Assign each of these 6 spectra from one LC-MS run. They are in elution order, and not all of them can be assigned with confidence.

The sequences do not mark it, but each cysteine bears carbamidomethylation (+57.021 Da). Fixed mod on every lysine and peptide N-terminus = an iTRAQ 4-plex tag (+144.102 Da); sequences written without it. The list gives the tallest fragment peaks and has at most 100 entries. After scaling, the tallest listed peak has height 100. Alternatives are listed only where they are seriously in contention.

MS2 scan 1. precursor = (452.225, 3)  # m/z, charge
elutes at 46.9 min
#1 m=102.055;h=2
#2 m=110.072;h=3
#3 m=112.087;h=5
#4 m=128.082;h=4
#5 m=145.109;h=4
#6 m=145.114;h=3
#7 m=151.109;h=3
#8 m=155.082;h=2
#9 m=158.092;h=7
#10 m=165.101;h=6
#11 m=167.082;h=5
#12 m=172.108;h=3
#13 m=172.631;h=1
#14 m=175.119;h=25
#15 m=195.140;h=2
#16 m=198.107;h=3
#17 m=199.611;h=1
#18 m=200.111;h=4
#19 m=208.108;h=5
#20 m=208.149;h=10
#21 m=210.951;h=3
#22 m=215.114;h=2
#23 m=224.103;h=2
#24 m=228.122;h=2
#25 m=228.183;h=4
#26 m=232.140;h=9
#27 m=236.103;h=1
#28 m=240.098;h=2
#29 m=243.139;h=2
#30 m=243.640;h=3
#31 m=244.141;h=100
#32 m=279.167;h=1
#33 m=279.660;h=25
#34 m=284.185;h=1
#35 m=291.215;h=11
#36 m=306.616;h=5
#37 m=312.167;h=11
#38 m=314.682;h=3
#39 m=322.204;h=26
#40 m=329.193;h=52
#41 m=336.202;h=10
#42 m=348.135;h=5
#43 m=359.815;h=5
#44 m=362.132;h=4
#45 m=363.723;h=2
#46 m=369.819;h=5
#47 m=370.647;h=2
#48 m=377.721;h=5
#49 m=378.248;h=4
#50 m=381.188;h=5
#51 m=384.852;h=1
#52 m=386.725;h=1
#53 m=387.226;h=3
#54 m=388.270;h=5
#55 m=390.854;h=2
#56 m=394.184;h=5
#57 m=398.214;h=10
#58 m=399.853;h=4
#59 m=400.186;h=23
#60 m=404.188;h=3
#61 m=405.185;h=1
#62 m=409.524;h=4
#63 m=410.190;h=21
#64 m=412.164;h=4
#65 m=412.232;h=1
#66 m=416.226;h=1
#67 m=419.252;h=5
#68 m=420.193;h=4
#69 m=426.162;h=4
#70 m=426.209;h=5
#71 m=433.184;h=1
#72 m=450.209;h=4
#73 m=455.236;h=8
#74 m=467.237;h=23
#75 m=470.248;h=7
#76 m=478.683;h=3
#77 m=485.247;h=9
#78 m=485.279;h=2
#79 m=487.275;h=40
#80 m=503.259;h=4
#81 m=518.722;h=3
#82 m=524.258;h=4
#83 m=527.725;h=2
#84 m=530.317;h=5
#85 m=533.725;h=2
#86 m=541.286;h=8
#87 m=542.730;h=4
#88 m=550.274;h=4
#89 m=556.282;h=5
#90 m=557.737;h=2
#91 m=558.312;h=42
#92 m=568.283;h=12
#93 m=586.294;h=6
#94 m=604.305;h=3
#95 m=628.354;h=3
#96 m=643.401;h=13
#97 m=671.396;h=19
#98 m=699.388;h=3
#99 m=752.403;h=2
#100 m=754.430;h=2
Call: RADALT[Phospho]SSPGR - 55%; alternatively RADALTSS[Phospho]PGR - 35%; alternatively RADALTS[Phospho]SPGR - 10%
The peaks do not settle the modification site.
Protein: DNA replication licensing factor MCM2 (Mcm2, P97310)
Assignments for the leading candidate: 112.087 (Imm-R-NH3), 145.109 (intact tag), 151.109 (b1++), 155.082 (internal-PG), 158.092 (y1-NH3), 165.101 (y3++), 175.119 (y1), 199.611 (y4-H2O++), 215.114 (y2-NH3), 232.140 (y2), 244.141 (b3++), 279.660 (b4++), 312.167 (y3-NH3), 329.193 (y3), 336.202 (b5++), 377.721 (b6-H3PO4++), 398.214 (y4-H2O), 416.226 (y4), 470.248 (b3-NH3), 485.247 (y5-H2O), 487.275 (b3), 503.259 (y5), 518.722 (y10-H2O++), 530.317 (a4), 541.286 (b4-NH3), 558.312 (b4), 586.294 (y6-H3PO4), 643.401 (a5), 671.396 (b5), 754.430 (b6-H3PO4)

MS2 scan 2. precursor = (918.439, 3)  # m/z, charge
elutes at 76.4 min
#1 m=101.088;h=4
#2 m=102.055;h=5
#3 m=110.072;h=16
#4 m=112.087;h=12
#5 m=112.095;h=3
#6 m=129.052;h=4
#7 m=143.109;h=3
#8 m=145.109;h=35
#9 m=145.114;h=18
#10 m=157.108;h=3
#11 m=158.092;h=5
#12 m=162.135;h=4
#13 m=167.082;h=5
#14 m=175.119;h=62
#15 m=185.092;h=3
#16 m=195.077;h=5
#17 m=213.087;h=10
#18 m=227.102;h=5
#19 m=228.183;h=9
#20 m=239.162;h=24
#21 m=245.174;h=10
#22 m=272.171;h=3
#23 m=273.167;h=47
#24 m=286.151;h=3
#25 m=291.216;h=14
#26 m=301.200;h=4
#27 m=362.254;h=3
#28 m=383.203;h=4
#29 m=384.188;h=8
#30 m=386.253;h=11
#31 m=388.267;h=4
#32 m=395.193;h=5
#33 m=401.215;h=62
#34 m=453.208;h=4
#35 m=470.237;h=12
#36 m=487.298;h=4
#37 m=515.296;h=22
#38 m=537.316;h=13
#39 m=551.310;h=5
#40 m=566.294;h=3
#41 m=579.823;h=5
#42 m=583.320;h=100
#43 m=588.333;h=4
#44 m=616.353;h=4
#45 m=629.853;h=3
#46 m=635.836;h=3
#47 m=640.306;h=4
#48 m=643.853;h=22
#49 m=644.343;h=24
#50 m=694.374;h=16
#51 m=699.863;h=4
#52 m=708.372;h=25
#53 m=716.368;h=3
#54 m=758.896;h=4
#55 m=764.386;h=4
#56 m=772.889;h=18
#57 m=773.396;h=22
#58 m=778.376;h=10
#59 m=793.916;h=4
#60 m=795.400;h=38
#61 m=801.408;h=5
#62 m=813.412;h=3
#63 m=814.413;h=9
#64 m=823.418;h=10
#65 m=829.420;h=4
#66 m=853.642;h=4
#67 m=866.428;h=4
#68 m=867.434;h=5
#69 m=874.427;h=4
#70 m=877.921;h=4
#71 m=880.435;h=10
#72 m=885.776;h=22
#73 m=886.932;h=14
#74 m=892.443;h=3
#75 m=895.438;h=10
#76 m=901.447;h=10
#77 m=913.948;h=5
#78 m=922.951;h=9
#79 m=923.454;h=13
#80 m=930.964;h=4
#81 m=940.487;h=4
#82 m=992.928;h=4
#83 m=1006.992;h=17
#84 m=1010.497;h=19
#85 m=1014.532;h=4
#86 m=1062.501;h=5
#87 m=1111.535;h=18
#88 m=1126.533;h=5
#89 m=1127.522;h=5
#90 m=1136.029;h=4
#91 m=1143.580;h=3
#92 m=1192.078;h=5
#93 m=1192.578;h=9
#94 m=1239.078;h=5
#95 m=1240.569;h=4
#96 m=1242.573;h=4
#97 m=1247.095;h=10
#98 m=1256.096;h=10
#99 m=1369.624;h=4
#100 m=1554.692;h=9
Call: QLEEGQKGQEETSGAPDLS[Phospho]PER - 99%
Mods: phosphorylation on S19
Intensity explained: 69%
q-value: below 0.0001
Protein: Apolipoprotein B receptor (Apobr, Q8VBT6)
Assignments: 102.055 (Imm-E), 112.087 (Imm-R-NH3), 145.109 (intact tag), 157.108 (y1-H2O), 158.092 (y1-NH3), 175.119 (y1), 185.092 (internal-PD-CO), 213.087 (internal-PD), 227.102 (internal-PE), 245.174 (a1), 273.167 (b1), 286.151 (y2-H2O), 383.203 (y3-H2O), 384.188 (y3-NH3), 386.253 (b2), 401.215 (y3), 470.237 (y4-H3PO4), 487.298 (a3), 515.296 (b3), 551.310 (b7++), 579.823 (b8++), 583.320 (y5-H3PO4), 643.853 (b9++), 644.343 (b4), 699.863 (b10-NH3++), 708.372 (b10++), 764.386 (b11-NH3++), 772.889 (b11++), 773.396 (b11++ M+1), 795.400 (y7-H3PO4), 814.413 (b12-H2O++), 823.418 (b12++), 829.420 (b6), 866.428 (y8-H3PO4), 867.434 (y8-H3PO4 M+1), 885.776 (precursor-H3PO4+++), 886.932 (b14-NH3++), 895.438 (b14++), 913.948 (y16-H3PO4++), 923.454 (y9-H3PO4), 930.964 (b15++), 1010.497 (y10-H3PO4), 1111.535 (y11-H3PO4), 1192.078 (y21-H3PO4++), 1192.578 (y21-H3PO4++ M+1), 1240.569 (y12-H3PO4), 1369.624 (y13-H3PO4), 1554.692 (y15-H3PO4)

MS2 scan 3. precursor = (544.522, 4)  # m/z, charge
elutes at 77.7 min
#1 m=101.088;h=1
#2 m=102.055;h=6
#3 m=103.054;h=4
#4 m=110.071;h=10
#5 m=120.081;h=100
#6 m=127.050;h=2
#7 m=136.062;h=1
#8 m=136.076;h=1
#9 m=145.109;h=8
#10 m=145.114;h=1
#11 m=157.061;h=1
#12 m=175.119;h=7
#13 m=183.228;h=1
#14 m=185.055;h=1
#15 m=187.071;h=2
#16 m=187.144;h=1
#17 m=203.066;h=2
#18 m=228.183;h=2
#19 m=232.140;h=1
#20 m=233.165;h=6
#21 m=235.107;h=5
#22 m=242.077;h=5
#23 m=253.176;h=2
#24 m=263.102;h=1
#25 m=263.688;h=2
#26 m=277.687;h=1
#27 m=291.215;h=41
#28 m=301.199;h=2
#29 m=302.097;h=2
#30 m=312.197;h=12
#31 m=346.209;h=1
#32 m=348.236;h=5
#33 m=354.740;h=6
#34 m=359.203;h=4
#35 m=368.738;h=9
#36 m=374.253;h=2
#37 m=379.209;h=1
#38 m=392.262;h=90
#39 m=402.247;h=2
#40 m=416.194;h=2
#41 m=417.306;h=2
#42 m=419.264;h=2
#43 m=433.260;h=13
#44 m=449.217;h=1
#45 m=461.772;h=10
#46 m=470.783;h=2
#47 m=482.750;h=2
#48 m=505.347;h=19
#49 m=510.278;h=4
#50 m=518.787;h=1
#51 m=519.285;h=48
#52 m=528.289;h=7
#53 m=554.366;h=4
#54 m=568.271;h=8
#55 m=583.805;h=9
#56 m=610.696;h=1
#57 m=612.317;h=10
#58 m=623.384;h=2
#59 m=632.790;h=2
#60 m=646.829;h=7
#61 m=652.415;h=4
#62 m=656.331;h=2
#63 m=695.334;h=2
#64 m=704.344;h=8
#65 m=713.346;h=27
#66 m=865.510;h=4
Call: KHS[Phospho]LEGDEGSDFITK - 99%
Mods: phosphorylation on S3
Intensity explained: 83%
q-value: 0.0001
Protein: Gamma-taxilin (Txlng, Q8BHN1)
Assignments: 102.055 (Imm-E), 110.071 (Imm-H), 120.081 (Imm-F), 145.109 (intact tag), 185.055 (internal-SD-H2O), 187.071 (internal-EG), 203.066 (internal-SD), 235.107 (internal-DF-CO), 253.176 (y3++), 263.102 (internal-DF), 277.687 (b2++), 291.215 (y1), 302.097 (internal-EGD), 312.197 (b3-H3PO4++), 368.738 (b4-H3PO4++), 374.253 (y2-H2O), 392.262 (y2), 417.306 (b1), 433.260 (b5-H3PO4++), 461.772 (b6-H3PO4++), 505.347 (y3), 519.285 (b7-H3PO4++), 554.366 (b2), 568.271 (b7++), 583.805 (b8-H3PO4++), 612.317 (b9-H3PO4++), 623.384 (b3-H3PO4), 632.790 (b8++), 652.415 (y4), 704.344 (b3-NH3), 713.346 (b11-H3PO4++), 865.510 (b5-H3PO4)

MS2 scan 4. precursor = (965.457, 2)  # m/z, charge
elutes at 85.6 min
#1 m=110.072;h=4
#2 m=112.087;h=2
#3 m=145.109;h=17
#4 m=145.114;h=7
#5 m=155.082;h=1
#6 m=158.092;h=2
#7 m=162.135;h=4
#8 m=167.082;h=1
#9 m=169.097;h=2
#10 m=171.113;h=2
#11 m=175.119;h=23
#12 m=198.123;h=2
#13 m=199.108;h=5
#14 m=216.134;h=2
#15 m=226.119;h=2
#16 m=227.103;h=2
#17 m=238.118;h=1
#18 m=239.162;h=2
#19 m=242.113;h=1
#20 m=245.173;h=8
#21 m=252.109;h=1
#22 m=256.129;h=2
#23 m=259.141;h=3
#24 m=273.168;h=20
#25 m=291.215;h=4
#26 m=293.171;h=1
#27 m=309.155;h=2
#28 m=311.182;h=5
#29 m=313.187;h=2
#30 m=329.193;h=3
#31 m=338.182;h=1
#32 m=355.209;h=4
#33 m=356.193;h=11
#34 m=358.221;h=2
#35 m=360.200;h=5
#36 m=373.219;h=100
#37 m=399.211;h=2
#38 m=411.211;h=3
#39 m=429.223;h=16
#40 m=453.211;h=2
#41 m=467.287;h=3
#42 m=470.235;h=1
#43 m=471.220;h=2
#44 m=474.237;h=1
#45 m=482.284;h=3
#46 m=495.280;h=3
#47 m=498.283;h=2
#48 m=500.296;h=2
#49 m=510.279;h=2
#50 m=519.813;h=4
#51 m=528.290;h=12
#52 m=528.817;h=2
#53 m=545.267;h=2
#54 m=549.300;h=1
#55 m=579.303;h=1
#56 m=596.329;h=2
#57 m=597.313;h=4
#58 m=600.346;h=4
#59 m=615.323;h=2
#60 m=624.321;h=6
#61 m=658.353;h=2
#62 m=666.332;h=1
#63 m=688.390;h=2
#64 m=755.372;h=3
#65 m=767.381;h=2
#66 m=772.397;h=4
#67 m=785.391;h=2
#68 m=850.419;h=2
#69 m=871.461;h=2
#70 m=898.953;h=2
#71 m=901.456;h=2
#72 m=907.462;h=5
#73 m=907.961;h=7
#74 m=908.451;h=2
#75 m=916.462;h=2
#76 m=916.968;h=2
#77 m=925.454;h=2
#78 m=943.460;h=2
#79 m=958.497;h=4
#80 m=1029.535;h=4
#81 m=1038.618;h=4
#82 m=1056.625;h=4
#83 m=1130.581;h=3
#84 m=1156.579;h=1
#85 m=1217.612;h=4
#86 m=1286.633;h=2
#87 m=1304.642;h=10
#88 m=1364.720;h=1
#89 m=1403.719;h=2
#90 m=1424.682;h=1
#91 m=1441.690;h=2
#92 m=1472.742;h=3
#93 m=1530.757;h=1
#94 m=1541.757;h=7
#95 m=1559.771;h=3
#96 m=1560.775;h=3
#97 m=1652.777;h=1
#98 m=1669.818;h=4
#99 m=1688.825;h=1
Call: QSS[Phospho]VSSTASVNLGDPTR - 98%
Mods: phosphorylation on S3
Intensity explained: 64%
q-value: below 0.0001
Protein: Erbin (Erbin, Q80TH2)
Assignments: 112.087 (Imm-R-NH3), 145.109 (intact tag), 158.092 (y1-NH3), 171.113 (internal-LG), 175.119 (y1), 199.108 (internal-PT), 245.173 (a1), 259.141 (y2-NH3), 273.168 (b1), 355.209 (y3-H2O), 356.193 (y3-NH3), 360.200 (b2), 373.219 (y3), 429.223 (b3-H3PO4), 470.235 (y4-H2O), 471.220 (y4-NH3), 528.290 (b4-H3PO4), 545.267 (y5), 615.323 (b5-H3PO4), 658.353 (y6), 755.372 (y7-NH3), 772.397 (y7), 871.461 (y8), 916.462 (precursor-H3PO4++), 916.968 (precursor-H3PO4++ M+1), 958.497 (y9), 1029.535 (y10), 1130.581 (y11), 1217.612 (y12), 1286.633 (y13-H2O), 1304.642 (y13), 1403.719 (y14), 1472.742 (y15-H3PO4), 1559.771 (y16-H3PO4), 1560.775 (y16-H3PO4 M+1)

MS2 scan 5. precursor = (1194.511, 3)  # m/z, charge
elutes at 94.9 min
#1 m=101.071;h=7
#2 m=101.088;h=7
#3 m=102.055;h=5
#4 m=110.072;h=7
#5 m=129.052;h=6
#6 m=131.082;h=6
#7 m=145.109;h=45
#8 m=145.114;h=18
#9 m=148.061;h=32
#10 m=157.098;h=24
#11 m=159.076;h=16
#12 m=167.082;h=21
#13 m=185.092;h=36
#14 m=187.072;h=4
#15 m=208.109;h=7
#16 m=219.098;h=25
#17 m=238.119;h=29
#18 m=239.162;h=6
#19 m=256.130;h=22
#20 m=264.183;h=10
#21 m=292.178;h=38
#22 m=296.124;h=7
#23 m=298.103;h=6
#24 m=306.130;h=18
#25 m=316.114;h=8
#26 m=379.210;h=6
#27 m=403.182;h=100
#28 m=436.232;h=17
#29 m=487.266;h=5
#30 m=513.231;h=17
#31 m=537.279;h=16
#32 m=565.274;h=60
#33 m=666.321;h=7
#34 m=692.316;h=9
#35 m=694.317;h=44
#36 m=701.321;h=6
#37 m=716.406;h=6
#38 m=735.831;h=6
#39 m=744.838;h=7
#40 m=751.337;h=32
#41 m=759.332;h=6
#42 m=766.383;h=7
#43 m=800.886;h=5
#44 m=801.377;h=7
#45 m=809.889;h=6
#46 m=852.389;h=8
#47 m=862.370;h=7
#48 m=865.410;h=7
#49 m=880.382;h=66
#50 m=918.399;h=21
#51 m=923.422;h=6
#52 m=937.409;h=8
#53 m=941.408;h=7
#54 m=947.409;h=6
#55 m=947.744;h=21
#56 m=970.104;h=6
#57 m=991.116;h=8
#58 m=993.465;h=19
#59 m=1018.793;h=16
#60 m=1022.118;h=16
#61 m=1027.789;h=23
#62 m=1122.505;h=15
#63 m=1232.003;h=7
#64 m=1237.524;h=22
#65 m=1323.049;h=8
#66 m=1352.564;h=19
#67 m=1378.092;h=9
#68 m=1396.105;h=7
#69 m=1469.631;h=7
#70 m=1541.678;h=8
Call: FSGEEGEIEDDESGTENREEKDS[Phospho]LQPSAE - 50%; alternatively FSGEEGEIEDDES[Phospho]GTENREEKDSLQPSAE - 30%; alternatively FSGEEGEIEDDESGT[Phospho]ENREEKDSLQPSAE - 20%
The peaks do not settle the modification site.
Protein: Thyroid hormone receptor-associated protein 3 (Thrap3, Q569Z6)
Assignments for the leading candidate: 101.071 (Imm-Q), 102.055 (Imm-E), 131.082 (internal-GT-CO), 145.109 (intact tag), 148.061 (y1), 157.098 (internal-PS-CO), 159.076 (internal-GT), 167.082 (internal-PS-H2O), 185.092 (internal-PS), 187.072 (internal-GE), 219.098 (y2), 238.119 (internal-PSA-H2O), 256.130 (internal-PSA), 264.183 (a1), 292.178 (b1), 298.103 (internal-GEE-H2O), 306.130 (y3), 316.114 (internal-GEE), 379.210 (b2), 403.182 (y4), 436.232 (b3), 513.231 (y5-H2O), 537.279 (a4), 565.274 (b4), 666.321 (a5), 694.317 (b5), 751.337 (b6), 852.389 (a7), 862.370 (b7-H2O), 880.382 (b7), 993.465 (b8), 1122.505 (b9), 1237.524 (b10), 1352.564 (b11)

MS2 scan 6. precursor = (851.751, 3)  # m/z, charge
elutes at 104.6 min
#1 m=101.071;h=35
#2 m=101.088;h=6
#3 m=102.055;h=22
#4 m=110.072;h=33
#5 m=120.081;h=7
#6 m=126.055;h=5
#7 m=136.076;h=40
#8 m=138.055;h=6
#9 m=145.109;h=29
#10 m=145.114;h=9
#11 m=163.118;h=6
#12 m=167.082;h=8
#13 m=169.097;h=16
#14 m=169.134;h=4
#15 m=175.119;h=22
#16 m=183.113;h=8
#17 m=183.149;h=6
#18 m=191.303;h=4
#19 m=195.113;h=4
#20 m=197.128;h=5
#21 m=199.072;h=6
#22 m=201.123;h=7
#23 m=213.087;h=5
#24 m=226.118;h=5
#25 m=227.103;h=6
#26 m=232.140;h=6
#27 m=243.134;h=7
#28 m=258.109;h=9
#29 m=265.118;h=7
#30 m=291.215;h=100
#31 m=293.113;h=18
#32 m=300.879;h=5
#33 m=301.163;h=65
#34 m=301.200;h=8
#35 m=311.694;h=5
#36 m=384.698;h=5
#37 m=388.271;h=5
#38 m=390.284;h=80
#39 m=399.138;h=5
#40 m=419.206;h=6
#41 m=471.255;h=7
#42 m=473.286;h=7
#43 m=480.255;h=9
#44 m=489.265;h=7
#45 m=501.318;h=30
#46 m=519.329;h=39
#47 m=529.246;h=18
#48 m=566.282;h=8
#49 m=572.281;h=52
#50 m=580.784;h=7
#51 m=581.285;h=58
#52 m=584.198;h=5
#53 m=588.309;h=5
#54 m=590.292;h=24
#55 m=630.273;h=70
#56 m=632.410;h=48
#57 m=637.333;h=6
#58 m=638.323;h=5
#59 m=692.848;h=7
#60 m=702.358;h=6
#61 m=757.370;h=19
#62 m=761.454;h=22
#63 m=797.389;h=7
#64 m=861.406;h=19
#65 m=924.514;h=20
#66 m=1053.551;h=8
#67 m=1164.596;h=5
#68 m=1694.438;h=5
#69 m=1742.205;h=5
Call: SS[Phospho]PKSSDSDLQEYELEVK - 95%
Mods: phosphorylation on S2
Intensity explained: 66%
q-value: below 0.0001
Protein: Fibronectin type III domain-containing protein 3B (Fndc3b, Q6NWW9)
Assignments: 101.071 (Imm-Q), 102.055 (Imm-E), 136.076 (Imm-Y), 145.109 (intact tag), 232.140 (b1), 243.134 (internal-EL), 258.109 (internal-QE), 265.118 (internal-EY-CO), 291.215 (y1), 293.113 (internal-EY), 301.163 (b2-H3PO4), 384.698 (b4++), 390.284 (y2), 399.138 (b2), 419.206 (b5-H2O++), 480.255 (b7-H3PO4++), 501.318 (y3-H2O), 519.329 (y3), 529.246 (b7++), 581.285 (b9-H3PO4++), 630.273 (b9++), 632.410 (y4), 761.454 (y5), 797.389 (y12-H2O++), 924.514 (y6), 1053.551 (y7), 1164.596 (y8-NH3)

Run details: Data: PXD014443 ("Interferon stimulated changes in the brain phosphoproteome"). Species of origin: Mus musculus. Experimental condition: material: primary astrocytes; extract: singly phosphorylated peptides; fraction: 2. The enzyme used for digestion was trypsin. The instrument used was Q Exactive.